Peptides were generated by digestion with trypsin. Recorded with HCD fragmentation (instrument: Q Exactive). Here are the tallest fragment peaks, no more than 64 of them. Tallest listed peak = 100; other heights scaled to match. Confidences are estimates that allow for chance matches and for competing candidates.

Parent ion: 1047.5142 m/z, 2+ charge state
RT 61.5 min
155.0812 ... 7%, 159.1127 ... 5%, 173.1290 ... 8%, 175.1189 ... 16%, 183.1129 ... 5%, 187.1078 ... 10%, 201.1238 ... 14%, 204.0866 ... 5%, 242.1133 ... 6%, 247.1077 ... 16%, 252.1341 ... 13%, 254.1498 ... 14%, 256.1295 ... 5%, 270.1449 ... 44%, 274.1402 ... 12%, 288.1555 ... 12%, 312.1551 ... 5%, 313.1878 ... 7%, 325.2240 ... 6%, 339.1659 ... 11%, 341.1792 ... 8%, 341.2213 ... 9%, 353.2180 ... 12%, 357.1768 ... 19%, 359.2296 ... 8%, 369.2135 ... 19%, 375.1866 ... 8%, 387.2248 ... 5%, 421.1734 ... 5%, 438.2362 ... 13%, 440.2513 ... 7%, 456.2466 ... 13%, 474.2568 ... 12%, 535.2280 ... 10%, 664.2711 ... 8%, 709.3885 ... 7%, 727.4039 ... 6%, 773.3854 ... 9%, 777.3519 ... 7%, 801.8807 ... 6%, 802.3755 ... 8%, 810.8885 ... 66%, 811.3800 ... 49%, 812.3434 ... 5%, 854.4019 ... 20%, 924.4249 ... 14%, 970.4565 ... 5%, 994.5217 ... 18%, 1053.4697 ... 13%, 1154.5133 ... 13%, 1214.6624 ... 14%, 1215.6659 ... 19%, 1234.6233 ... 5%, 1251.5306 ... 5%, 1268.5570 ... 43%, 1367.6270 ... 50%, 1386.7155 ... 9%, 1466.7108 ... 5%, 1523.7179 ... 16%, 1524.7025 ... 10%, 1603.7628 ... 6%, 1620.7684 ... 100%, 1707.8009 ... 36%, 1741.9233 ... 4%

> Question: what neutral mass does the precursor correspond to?
Subtract 1.00728 from the m/z and multiply the result by 2: 2093.014 Da.

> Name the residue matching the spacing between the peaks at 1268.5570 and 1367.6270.
A residue mass of 99.0684, that of valine (V), matches the observed gap of 99.0700.

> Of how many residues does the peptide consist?
Length: 19 residues.

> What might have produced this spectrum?
#1 VTSVSPGVVNTEIFENMDR	99%

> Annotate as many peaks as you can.
155.0812 internal PG; 159.1127 internal SV-CO; 173.1290 a2; 175.1189 y1; 183.1129 b2-H2O; 187.1078 internal SV; 201.1238 b2; 242.1133 internal SPG; 254.1498 internal PGV; 256.1295 internal SVS-H2O; 270.1449 b3-H2O; 274.1402 internal SVS; 288.1555 b3; 313.1878 internal VVN; 341.1792 internal VSPG; 353.2180 internal PGVV; 359.2296 a4; 369.2135 b4-H2O; 375.1866 internal TSVS; 387.2248 b4; 456.2466 b5-H2O; 474.2568 b5; 535.2280 y4; 664.2711 y5; 709.3885 b8-H2O; 727.4039 b8; 801.8807 y14-H2O++; 802.3755 y14-NH3++; 810.8885 y14++; 854.4019 y15++; 924.4249 y7; 1053.4697 y8; 1154.5133 y9; 1251.5306 y10-NH3; 1268.5570 y10; 1367.6270 y11; 1523.7179 y13; 1620.7684 y14; 1707.8009 y15